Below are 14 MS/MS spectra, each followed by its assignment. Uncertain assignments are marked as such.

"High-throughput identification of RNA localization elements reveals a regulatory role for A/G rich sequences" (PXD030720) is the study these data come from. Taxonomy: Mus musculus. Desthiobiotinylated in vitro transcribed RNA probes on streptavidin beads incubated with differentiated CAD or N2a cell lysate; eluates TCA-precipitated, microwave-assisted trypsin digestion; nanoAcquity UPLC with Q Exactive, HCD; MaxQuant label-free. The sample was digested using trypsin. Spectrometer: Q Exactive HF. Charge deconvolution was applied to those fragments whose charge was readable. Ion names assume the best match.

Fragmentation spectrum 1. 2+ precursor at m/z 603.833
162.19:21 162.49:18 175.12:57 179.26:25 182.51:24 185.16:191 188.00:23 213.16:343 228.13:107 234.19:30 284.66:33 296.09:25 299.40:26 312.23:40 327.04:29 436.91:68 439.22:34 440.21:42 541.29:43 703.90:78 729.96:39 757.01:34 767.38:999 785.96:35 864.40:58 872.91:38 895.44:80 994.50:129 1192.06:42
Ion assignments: 175.12 y1+ +R, 541.29 y4+ +TQH, 767.38 y6+ +PE, 895.44 y7+ +Q, 994.50 y8+ +V, 213.16 b2+ +IV, 312.23 b3+ +V, 439.22 y7-H2O++, 185.16 a2+, 228.13 int(VQ)
Likeliest peptide: IVVQPETQHR
Probability: 99%
Modified residues: none
Formula: C52H87N17O16
Protein's organism: Mus musculus

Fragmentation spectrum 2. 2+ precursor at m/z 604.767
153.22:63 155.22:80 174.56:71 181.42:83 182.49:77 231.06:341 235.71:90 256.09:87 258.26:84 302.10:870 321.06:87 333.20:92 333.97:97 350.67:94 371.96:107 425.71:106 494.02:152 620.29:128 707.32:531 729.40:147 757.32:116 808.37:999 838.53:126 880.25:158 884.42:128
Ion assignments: 620.29 y6+, 707.32 y7+ +S, 808.37 y8+ +T, 231.06 b2+ +DD, 302.10 b3+ +A
Likeliest peptide: DDAVTSAGSEEK
Probability: 90%
Modified residues: none
Formula: C47H77N13O24
Protein's organism: Mus musculus

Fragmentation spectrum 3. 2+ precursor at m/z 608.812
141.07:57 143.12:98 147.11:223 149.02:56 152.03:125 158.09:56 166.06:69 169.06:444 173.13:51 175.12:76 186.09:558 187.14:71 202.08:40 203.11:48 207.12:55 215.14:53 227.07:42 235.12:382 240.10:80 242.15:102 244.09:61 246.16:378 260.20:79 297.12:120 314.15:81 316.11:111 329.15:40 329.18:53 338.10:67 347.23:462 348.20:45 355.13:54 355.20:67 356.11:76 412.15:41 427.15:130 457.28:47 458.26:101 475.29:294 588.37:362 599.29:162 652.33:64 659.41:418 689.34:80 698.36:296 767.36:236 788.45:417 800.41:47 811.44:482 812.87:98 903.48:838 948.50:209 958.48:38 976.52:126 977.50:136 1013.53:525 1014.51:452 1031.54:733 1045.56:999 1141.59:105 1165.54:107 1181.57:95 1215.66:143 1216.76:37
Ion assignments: 147.11 y1+ +K, 260.20 y2+ +L, 347.23 y3+ +S, 475.29 y4+ +Q, 588.37 y5+ +L, 659.41 y6+ +A, 788.45 y7+ +E, 903.48 y8+ +D, 1031.54 y9+ +Q, 186.09 b2+ +GQ, 314.15 b3+ +Q, 457.28 y4-H2O+, 458.26 y4-NH3+, 1013.53 y9-H2O+, 1014.51 y9-NH3+, 1141.59 y10-H2O+, 169.06 b2-NH3+, 297.12 b3-NH3+, 412.15 b4-NH3+, 158.09 a2+, 242.15 int(LQ), 244.09 int(QD), 316.11 int(DEA), 329.18 int(LQS)
Likeliest peptide: GQQDEALQSLK
Probability: 99%
Modified residues: none
Formula: C50H85N15O20

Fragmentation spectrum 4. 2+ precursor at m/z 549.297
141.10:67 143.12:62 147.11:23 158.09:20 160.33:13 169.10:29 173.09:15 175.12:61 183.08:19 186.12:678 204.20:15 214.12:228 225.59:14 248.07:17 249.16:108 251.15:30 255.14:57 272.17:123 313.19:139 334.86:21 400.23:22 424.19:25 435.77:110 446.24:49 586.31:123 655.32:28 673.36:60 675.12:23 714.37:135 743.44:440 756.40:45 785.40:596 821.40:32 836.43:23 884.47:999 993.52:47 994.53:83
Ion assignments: 175.12 y1+ +R, 272.17 y2+ +P, 400.23 y3+ +Q, 586.31 y4+ +W, 714.37 y5+ +Q, 785.40 y6+ +A, 884.47 y7+ +V, 214.12 b2+ +NV, 313.19 b3+ +V, 158.09 y1-NH3+, 255.14 y2-NH3+, 186.12 a2+
Likeliest peptide: NVVAQWQPR
Probability: 99%
Modified residues: none
Formula: C49H76N16O13
Protein's organism: Mus musculus

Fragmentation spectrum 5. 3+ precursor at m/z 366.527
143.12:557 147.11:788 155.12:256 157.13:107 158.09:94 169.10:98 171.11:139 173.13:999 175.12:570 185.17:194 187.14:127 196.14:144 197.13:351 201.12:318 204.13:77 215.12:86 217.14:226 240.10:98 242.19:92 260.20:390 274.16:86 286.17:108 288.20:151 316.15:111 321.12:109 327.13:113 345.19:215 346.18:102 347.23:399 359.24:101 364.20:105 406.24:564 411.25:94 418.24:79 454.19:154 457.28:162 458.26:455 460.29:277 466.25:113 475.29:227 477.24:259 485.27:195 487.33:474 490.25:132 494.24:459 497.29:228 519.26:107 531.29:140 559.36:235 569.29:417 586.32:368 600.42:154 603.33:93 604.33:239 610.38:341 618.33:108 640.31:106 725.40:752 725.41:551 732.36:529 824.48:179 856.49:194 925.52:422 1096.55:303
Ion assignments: 147.11 y1+ +K, 260.20 y2+ +I, 347.23 y3+ +S, 475.29 y4+ +Q, 604.33 y5+ +E, 494.24 b4+, 242.19 y2-H2O+, 457.28 y4-H2O+, 458.26 y4-NH3+, 586.32 y5-H2O+, 274.16 b2-H2O+, 345.19 b3-H2O+, 346.18 b3-NH3+, 466.25 a4+
Likeliest peptide: KYAMEQSIK
Probability: 99%
Modified residues: none
Formula: C48H80N12O15S
Protein's organism: Mus musculus

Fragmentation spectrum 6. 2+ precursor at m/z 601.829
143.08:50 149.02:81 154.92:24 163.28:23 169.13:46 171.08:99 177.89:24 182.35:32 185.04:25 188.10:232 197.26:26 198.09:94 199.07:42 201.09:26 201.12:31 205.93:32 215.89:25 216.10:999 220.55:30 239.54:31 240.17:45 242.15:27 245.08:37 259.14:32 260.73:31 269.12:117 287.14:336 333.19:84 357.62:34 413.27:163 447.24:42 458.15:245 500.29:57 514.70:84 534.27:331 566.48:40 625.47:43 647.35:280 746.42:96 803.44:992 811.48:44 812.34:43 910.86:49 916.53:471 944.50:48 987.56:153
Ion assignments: 333.19 y2+ +WK, 447.24 y3+ +N, 534.27 y4+ +S, 647.35 y5+ +I, 746.42 y6+ +V, 803.44 y7+ +G, 916.53 y8+ +L, 987.56 y9+ +A, 216.10 b2+ +NT, 287.14 b3+ +A, 198.09 b2-H2O+, 199.07 b2-NH3+, 269.12 b3-H2O+, 188.10 a2+, 259.14 a3+, 201.12 int(IS), 242.15 int(ALG)
Likeliest peptide: NTALGVISNWK
Probability: 99%
Modified residues: none
Formula: C54H87N15O16
Protein's organism: Mus musculus

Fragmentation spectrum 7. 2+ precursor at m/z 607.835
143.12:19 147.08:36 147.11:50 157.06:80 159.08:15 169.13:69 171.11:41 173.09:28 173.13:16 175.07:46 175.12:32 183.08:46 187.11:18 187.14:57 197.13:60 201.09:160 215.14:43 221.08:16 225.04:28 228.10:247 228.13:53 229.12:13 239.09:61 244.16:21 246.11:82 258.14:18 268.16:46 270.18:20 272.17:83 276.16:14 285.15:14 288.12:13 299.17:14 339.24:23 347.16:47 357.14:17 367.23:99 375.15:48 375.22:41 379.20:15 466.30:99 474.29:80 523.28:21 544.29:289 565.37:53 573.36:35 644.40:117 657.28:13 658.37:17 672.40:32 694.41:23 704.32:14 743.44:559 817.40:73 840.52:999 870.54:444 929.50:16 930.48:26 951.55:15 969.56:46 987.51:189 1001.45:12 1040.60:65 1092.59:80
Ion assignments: 147.11 y1+ +K, 276.16 y2+ +E, 375.22 y3+ +V, 474.29 y4+ +V, 573.36 y5+ +V, 644.40 y6+ +A, 840.52 y8+ +PV, 969.56 y9+ +E, 1040.60 y10+ +A, 175.07 b2+ +SS, 246.11 b3+ +A, 375.15 b4+ +E, 258.14 y2-H2O+, 951.55 y9-H2O+, 157.06 b2-H2O+, 228.10 b3-H2O+, 357.14 b4-H2O+, 147.08 a2+, 347.16 a4+, 268.16 int(PVA), 270.18 int(VAV), 288.12 int(SAE), 367.23 int(PVAV), 466.30 int(PVAVV), 565.37 int(PVAVVV)
Likeliest peptide: SSAEPVAVVVEK
Probability: 99%
Modified residues: none
Formula: C53H91N13O19
Protein's organism: Mus musculus

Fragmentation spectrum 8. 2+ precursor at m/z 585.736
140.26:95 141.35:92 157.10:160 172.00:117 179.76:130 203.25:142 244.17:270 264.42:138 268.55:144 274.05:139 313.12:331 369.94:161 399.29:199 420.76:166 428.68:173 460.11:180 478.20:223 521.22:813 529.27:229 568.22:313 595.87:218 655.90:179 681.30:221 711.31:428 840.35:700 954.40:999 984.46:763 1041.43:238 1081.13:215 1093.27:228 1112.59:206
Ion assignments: 954.40 y7+, 1041.43 y8+ +S, 521.22 y8++
Likeliest peptide: ESYQM(+15.99)GHM(+15.99)R
Probability: 80%

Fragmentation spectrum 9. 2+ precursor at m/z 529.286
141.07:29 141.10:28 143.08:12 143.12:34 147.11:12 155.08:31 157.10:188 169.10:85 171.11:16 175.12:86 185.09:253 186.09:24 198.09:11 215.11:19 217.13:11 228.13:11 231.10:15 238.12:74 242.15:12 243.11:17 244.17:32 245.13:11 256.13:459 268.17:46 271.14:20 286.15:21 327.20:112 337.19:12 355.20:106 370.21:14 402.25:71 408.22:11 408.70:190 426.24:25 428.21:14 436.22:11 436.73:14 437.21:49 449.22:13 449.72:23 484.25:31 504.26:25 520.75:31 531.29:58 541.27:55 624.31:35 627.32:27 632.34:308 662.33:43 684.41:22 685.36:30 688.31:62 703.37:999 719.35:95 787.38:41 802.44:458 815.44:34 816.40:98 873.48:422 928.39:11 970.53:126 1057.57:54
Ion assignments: 175.12 y1+ +R, 402.25 y3+ +VQ, 531.29 y4+ +E, 632.34 y5+ +T, 703.37 y6+ +A, 802.44 y7+ +V, 873.48 y8+ +A, 970.53 y9+ +P, 185.09 b2+ +SP, 256.13 b3+ +A, 355.20 b4+ +V, 426.24 b5+ +A, 286.15 y2-NH3+, 685.36 y6-H2O+, 238.12 b3-H2O+, 337.19 b4-H2O+, 408.22 b5-H2O+, 157.10 a2+, 228.13 a3+, 327.20 a4+, 141.10 int(PA-CO), 143.12 int(AV-CO), 169.10 int(PA), 171.11 int(AV), 231.10 int(TE), 242.15 int(AVA), 268.17 int(PAV)
Likeliest peptide: SPAVATEVQR
Probability: 99%
Modified residues: none
Formula: C44H76N14O16
Protein's organism: Mus musculus

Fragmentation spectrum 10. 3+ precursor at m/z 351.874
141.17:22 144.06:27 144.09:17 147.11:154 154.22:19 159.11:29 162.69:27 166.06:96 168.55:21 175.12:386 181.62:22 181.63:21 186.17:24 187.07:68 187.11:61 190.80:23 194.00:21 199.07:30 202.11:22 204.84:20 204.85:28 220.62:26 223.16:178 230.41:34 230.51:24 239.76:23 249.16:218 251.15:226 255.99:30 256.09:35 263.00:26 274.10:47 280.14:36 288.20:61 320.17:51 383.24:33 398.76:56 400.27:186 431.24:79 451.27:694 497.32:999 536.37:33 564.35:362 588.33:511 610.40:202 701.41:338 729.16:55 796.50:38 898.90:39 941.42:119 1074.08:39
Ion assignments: 175.12 y1+ +R, 400.27 y3+ +PK, 497.32 y4+ +P, 249.16 y4++, 610.40 y5+ +L, 796.50 y7+ +SV, 398.76 y7++, 383.24 y3-NH3+, 256.09 int(GES-H2O), 274.10 int(GES)
Likeliest peptide: AGESVLPPKR
Probability: 99%
Modified residues: none
Formula: C46H80N14O14
Protein's organism: Mus musculus

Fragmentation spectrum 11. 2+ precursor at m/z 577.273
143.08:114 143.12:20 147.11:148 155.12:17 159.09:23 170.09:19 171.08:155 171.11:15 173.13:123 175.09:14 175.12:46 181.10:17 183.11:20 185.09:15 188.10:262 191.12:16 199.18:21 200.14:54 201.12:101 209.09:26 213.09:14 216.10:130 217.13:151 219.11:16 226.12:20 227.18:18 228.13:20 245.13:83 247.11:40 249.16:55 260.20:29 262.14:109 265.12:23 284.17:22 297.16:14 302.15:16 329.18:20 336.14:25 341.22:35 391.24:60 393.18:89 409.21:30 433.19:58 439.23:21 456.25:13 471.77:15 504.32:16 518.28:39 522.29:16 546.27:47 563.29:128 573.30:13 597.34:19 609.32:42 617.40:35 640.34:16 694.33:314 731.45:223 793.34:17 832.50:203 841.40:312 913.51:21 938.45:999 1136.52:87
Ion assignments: 147.11 y1+ +K, 262.14 y2+ +D, 393.18 y3+ +M, 563.29 y5+ +GI, 694.33 y6+ +M, 841.40 y7+ +F, 938.45 y8+ +P, 216.10 b2+ +NT, 188.10 a2+, 143.12 int(GI-CO), 171.11 int(GI), 217.13 int(PF-CO), 245.13 int(PF), 302.15 int(MGI), 336.14 int(FMG), 433.19 int(PFMG), 546.27 int(PFMGI)
Likeliest peptide: NTPFMGIMDK
Probability: 99%
Modified residues: none
Formula: C50H80N12O15S2
Protein's organism: Mus musculus

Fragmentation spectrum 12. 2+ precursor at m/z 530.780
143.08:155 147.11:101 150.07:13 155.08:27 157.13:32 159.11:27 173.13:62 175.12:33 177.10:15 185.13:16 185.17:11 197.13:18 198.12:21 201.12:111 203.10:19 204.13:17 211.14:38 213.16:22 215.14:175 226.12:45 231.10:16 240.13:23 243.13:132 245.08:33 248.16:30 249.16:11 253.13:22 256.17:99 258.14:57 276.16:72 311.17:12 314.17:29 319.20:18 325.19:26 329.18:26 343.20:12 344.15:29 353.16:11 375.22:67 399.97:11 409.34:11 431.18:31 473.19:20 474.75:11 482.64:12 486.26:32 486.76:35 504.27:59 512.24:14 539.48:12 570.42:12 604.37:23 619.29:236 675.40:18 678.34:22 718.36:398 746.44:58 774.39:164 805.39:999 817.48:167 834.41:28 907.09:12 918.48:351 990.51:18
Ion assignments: 147.11 y1+ +K, 276.16 y2+ +E, 375.22 y3+ +V, 504.27 y4+ +E, 619.29 y5+ +D, 718.36 y6+ +V, 805.39 y7+ +S, 918.48 y8+ +L, 143.08 b2+ +AA, 256.17 b3+ +L, 343.20 b4+ +S, 258.14 y2-H2O+, 486.26 y4-H2O+, 325.19 b4-H2O+, 157.13 int(AL-CO), 173.13 int(LS-CO), 185.13 int(AL), 201.12 int(LS), 245.08 int(DE), 344.15 int(VDE), 431.18 int(SVDE), 473.19 int(DEVE)
Likeliest peptide: AALSVDEVEK
Probability: 99%
Modified residues: none
Formula: C45H77N11O18
Protein's organism: Mus musculus

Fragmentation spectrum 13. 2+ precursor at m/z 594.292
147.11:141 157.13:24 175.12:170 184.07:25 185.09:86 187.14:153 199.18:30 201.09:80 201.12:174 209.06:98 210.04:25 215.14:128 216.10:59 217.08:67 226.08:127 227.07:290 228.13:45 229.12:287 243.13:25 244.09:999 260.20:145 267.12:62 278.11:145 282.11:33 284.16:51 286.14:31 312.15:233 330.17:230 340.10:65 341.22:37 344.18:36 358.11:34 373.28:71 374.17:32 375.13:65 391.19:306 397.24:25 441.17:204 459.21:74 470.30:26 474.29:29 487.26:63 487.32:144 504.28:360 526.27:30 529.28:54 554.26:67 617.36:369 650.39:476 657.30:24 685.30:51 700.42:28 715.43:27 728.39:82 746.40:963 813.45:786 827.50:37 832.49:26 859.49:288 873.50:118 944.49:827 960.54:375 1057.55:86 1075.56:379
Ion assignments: 147.11 y1+ +K, 260.20 y2+ +L, 373.28 y3+ +L, 487.32 y4+ +N, 650.39 y5+ +Y, 813.45 y6+ +Y, 944.49 y7+ +M, 244.09 b2+ +DQ, 375.13 b3+ +M, 470.30 y4-NH3+, 226.08 b2-H2O+, 227.07 b2-NH3+, 358.11 b3-NH3+, 216.10 a2+, 341.22 int(NLL), 391.19 int(YNL), 441.17 int(YYN), 504.28 int(YNLL), 554.26 int(YYNL)
Likeliest peptide: DQMYYNLLK
Probability: 99%
Modified residues: none
Formula: C54H82N12O16S
Protein's organism: Mus musculus

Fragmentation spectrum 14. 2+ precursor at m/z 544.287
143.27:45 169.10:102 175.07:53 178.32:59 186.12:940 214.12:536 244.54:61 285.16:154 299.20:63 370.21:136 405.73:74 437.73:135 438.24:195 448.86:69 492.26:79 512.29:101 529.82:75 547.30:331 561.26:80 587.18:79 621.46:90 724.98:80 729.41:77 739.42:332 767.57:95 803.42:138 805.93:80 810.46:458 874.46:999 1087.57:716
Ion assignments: 547.30 y4+, 803.42 y7+ +AGQ, 874.46 y8+ +A, 437.73 y8++, 214.12 b2+ +NV, 285.16 b3+ +A, 739.42 y7-CH4SO+, 810.46 y8-CH4SO+, 405.73 y8-CH4SO++, 186.12 a2+, 512.29 precursor-CH4SO++, 1087.57 precursor+
Likeliest peptide: NVAAGQPM(+15.99)KR
Probability: 90%
Modified residues: oxidation on M8
Formula: C44H78N16O14S
Protein's organism: Mus musculus